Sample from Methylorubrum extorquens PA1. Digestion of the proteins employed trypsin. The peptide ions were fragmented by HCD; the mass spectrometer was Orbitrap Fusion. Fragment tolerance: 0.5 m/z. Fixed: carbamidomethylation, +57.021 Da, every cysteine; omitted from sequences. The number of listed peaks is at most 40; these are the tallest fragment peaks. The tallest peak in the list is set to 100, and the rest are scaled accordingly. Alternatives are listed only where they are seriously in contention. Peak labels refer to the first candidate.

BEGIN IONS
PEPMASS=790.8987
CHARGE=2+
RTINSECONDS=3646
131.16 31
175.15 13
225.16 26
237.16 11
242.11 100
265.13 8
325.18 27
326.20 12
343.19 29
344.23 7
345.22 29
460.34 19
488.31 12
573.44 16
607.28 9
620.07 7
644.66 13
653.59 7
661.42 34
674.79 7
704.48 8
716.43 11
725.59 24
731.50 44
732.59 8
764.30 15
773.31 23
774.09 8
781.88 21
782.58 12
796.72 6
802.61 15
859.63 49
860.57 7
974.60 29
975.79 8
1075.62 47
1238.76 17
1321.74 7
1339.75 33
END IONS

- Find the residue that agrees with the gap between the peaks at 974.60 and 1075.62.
  Delta = 101.02; match: threonine (T) (residue mass 101.05).

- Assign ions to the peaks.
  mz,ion
175.15,y1 +R
345.22,y3 +GL
460.34,y4 +D
573.44,y5 +L
644.66,y6 +A
731.50,y7 +S
802.61,y8 +A
859.63,y9 +G
974.60,y10 +D
1075.62,y11 +T
1238.76,y12 +Y
620.07,y12^2
1339.75,y13 +T
242.11,b2 +IQ
343.19,b3 +T
607.28,b5 +YT
1321.74,y13-H2O
661.42,y13-H2O^2
725.59,y14-H2O^2
225.16,b2-NH3
325.18,b3-H2O
488.31,b4-H2O
704.48,b6-H2O
781.88,precursor-H2O^2
732.59,y7 iso1
860.57,y9 iso1
975.79,y10 iso1

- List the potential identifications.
  IQTYTDGASALDGLR
Match probability: 0.99

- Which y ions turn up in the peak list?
  y1, y3, y4, y5, y6, y7, y8, y9, y10, y11, y12 and y13.

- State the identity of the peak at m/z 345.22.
  m/z 345.22, ion y3, the last 3 residues (GLR), charge 1+.

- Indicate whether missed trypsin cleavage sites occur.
  No missed sites.